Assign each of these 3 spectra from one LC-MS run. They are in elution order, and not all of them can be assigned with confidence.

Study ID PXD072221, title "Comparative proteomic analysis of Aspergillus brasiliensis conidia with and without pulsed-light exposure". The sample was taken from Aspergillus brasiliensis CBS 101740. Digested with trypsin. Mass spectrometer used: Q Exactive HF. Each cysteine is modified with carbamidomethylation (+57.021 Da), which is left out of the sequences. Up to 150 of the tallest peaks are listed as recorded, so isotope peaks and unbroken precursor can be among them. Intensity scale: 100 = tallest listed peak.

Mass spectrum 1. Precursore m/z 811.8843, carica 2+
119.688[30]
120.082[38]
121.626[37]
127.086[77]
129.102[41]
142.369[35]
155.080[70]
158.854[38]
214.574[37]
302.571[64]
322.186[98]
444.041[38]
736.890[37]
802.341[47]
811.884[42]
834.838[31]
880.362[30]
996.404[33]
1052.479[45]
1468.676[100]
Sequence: GPPAFTHISYDDFR
Confidence: 90%
Modifications: none | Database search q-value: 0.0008 | Protein match: FAD/NAD(P)-binding domain-containing protein (ASPBRDRAFT_56657, A0A1L9UDZ1) | Precursor neutral mass: 1621.754 Da
Assignments: 120.08 -> F immonium, 127.09 -> a2, 155.08 -> b2, 322.19 -> y2, 802.34 -> y6, 811.88 -> precursor++, 1052.48 -> y8, 1468.68 -> y12

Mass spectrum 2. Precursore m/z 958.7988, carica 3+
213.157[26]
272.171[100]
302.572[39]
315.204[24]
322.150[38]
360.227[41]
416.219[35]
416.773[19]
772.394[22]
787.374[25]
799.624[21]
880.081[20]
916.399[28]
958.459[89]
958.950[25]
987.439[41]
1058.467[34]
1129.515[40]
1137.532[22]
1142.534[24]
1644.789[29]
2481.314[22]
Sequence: VIFLPAMNQTVQQQM[Oxidation]AAAENAGEGPSR
Confidence: 50%
Runners-up: VIFLPAM[Oxidation]NQTVQQQMAAAENAGEGPSR (prob. 40%)
Protein match: Band 7 domain-containing protein (ASPBRDRAFT_26418, A0A1L9UWD1) | Precursor neutral mass: 2873.375 Da
Assignments, assuming the first: 213.16 -> b2, 360.23 -> b3, 416.22 -> y4, 787.37 -> y8, 916.40 -> y9, 987.44 -> y10, 1058.47 -> y11, 1129.52 -> y12

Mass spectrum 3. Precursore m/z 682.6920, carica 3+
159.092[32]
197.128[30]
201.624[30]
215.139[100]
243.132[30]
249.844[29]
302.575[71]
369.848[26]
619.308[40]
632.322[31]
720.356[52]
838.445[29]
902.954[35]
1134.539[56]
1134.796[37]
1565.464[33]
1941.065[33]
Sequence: ELLDSLLKDEGLTANESAK
Confidence: 60%
Precursor neutral mass: 2045.054 Da
Assignments: 215.14 -> a2, 243.13 -> b2, 619.31 -> y6, 720.36 -> y7, 1134.54 -> y11